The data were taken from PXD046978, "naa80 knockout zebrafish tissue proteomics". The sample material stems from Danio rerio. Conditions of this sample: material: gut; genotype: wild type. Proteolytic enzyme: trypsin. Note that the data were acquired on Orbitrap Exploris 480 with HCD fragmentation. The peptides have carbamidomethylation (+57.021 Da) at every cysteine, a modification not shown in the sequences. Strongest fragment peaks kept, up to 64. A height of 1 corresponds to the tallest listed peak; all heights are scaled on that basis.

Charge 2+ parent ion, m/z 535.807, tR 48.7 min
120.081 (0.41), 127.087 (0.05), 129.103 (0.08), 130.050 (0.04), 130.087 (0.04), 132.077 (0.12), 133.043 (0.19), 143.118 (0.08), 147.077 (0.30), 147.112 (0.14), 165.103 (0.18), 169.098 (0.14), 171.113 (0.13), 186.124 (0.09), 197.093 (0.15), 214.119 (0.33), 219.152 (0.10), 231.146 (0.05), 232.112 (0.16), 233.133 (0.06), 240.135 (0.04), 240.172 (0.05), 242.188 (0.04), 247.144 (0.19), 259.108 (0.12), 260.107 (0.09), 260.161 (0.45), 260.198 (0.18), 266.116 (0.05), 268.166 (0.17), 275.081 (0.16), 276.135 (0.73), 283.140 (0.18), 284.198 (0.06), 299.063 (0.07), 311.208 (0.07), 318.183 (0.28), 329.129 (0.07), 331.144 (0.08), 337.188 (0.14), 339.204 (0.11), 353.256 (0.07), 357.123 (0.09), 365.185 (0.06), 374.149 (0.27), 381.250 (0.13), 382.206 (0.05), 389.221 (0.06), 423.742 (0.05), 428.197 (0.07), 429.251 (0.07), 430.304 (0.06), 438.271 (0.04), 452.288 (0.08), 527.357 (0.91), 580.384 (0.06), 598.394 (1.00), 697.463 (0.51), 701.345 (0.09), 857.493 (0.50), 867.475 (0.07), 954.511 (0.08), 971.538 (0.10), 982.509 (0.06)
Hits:
1. VNCVAPGIIK	0.99
Modified residues: only the fixed ones
Chemical formula: C47H83N13O13S
Monoisotopic mass: 1069.5954 Da
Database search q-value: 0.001
Source protein: Dehydrogenase/reductase (SDR family) member 4 (dhrs4, F1Q8N0)
Protein's organism: Danio rerio
Precursor neutral mass: 1069.599 Da
Explained peaks: {"y1": 147.112, "y2": 260.198, "y4": 430.304, "y5": 527.357, "y6": 598.394, "y7": 697.463, "y8": 857.493, "y8^2": 429.251, "y9": 971.538, "b2": 214.119, "b3": 374.149, "y1-H2O": 129.103, "y1-NH3": 130.087, "y2-H2O": 242.188, "y9-NH3": 954.511, "b2-NH3": 197.093, "b3-NH3": 357.123, "a2": 186.124, "int(VA-CO)": 143.118, "int(AP)": 169.098, "int(VA)": 171.113, "int(CV-CO)": 232.112, "int(CV)": 260.107, "int(VAP)": 268.166, "int(NC)": 275.081, "int(GII)": 284.198, "int(CVA)": 331.144, "int(APGI)": 339.204, "int(PGII)": 381.250, "int(CVAP)": 428.197, "imm. C(cam)": 133.043}